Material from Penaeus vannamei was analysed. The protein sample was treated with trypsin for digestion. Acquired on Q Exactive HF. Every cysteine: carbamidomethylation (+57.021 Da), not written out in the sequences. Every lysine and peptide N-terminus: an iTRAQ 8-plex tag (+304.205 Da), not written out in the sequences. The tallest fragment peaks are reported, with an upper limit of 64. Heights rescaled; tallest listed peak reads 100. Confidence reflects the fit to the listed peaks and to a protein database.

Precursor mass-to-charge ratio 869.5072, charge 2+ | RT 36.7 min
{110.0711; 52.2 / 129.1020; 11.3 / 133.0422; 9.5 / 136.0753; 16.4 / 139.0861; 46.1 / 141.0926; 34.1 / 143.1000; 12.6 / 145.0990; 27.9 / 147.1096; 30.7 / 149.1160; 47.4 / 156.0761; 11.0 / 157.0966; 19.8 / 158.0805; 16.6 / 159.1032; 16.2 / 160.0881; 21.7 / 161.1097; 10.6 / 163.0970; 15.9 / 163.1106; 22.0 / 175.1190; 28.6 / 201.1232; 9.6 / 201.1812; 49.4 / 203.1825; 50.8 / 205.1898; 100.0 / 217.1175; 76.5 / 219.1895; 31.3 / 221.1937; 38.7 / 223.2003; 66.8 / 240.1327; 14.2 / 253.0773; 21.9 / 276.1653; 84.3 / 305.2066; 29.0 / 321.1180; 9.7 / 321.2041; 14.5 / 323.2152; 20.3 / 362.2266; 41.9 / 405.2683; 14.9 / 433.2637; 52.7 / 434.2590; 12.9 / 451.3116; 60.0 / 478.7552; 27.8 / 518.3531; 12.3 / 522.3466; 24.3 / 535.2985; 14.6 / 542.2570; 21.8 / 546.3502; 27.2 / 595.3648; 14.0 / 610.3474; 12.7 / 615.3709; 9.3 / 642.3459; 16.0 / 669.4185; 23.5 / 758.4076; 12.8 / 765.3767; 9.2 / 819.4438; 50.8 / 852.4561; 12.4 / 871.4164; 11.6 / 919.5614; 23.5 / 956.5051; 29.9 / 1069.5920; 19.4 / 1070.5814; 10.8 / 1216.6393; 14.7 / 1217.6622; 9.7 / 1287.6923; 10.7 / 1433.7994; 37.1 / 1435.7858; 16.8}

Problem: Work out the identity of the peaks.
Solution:
* 451.31 = y1 +K
* 522.35 = y2 +A
* 669.42 = y3 +F
* 919.56 = y5 +HL
* 362.23 = b1 +G
* 433.26 = b2 +A
* 546.35 = b3 +I
* 819.44 = b6 +SAD
* 956.51 = b7 +H
* 478.76 = b7++
* 1069.59 = b8 +L
* 535.30 = b8++
* 1216.64 = b9 +F
* 1287.69 = b10 +A
* 615.37 = b4-H2O
* 405.27 = a2
* 518.35 = a3
* 110.07 = immonium H

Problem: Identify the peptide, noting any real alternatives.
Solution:
1. GAISADHLFAK (very strong)

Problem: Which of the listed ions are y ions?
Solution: y1, y2, y3 and y5.

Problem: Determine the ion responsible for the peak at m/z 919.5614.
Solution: The peak at m/z 919.5614 is y5: the last 5 residues (HLFAK), charge 1+.